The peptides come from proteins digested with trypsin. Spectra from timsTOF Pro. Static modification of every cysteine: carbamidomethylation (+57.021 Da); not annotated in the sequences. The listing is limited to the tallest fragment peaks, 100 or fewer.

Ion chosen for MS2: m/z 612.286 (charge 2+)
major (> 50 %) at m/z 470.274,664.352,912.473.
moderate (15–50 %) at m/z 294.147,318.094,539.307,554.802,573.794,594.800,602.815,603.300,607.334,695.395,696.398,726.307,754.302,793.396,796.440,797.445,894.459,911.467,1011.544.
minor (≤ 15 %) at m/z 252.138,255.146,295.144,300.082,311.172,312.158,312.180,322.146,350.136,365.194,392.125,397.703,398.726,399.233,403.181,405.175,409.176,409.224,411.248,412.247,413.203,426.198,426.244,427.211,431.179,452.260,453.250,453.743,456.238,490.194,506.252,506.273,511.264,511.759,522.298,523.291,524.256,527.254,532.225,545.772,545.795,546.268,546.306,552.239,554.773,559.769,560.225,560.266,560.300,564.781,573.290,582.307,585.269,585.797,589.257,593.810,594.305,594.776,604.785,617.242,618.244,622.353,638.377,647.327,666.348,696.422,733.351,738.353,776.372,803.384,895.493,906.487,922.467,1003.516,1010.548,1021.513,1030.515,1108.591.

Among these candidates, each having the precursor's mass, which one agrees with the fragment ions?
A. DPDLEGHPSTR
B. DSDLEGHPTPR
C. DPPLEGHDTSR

B (DSDLEGHPTPR).

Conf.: 99%
Labelled peaks: 255.15 -> y2-NH3; 300.08 -> b3-H2O; 318.09 -> b3; 403.18 -> a4; 431.18 -> b4; 452.26 -> y4-H2O; 453.25 -> y4-NH3; 453.74 -> y8 2+; 470.27 -> y4; 511.26 -> y9 2+; 532.23 -> a5; 545.77 -> y10-H2O 2+; 546.27 -> y10-NH3 2+; 554.77 -> y10 2+; 560.23 -> b5; 607.33 -> y5; 617.24 -> b6; 647.33 -> y6-NH3; 664.35 -> y6; 726.31 -> a7; 754.30 -> b7; 776.37 -> y7-NH3; 793.40 -> y7; 906.49 -> y8; 1021.51 -> y9